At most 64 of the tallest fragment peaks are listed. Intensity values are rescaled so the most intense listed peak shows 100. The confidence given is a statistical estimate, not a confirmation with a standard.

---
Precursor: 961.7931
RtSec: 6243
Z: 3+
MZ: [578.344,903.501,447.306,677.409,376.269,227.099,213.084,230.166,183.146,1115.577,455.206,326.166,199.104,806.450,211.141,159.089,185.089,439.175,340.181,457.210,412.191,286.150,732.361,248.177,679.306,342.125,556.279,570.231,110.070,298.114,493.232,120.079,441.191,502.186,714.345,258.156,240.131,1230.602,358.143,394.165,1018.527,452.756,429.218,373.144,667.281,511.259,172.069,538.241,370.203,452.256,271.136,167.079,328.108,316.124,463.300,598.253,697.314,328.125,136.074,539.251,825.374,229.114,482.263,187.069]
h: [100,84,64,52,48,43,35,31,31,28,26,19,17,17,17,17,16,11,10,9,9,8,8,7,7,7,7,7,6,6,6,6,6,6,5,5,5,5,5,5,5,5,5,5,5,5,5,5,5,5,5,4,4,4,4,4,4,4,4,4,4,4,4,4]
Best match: VWGNVGTVEWADPIEDPDPEVMAK[TMT6plex] (prob. 0.99)
Mods: a TMT 6/10/11-plex tag on K24 | Monoisotopic mass: 2882.4000 Da | Explained intensity: 89% | Cleavages seen: 13 of 23 | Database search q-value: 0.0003 | Protein match: Heterogeneous nuclear ribonucleoprotein Q (Syncrip, Q7TMK9) | Protein positions: 313-336 | Protein's organism: Mus musculus | Neutral mass: 2882.357 Da | Order not fixed by the main ion series: V1-W2, G3-N4, G6-T7, V8-E15
Fragment matches: y3 = 578.344, y6 = 903.501, y2 = 447.306, y4 = 677.409, y1 = 376.269, internal PE = 227.099, internal DP = 213.084, whole tag = 230.166, internal PI-CO = 183.146, y8 = 1115.577, internal DPIE = 455.206, internal DPI = 326.166, internal PE-CO = 199.104, y5 = 806.450, internal PI = 211.141, W immonium = 159.089, internal DP-CO = 185.089, internal PDPE = 439.175, internal PIE = 340.181, b4 = 457.210, b2 = 286.150, internal EDP = 342.125, b5 = 556.279, internal EW-H2O = 298.114, internal DPEV = 441.191, internal EWAD = 502.186, b7 = 714.345, a2 = 258.156, y9 = 1230.602, internal WGN = 358.143, y7 = 1018.527, y6++ iso1 = 452.756, a4 = 429.218, internal WAD = 373.144, internal PIEDPD = 667.281, internal GN = 172.069, internal PDPEV = 538.241, y6++ = 452.256, internal GNV = 271.136, internal DPD = 328.108, internal EW = 316.124, b7-NH3 = 697.314, b5-NH3 = 539.251, internal VE = 229.114, internal AD = 187.069

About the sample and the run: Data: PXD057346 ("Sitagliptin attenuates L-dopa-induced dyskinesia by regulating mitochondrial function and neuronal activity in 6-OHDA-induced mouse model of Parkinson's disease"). Origin (species): Mus musculus. Experimental condition: run type: fraction series; material: striatum; mixed conditions: vehicle + L-dopa and sitagliptin + L-dopa; fraction: fraction 05. Cleaved with trypsin. Fragmentation by HCD; spectra measured on Orbitrap Exploris 240.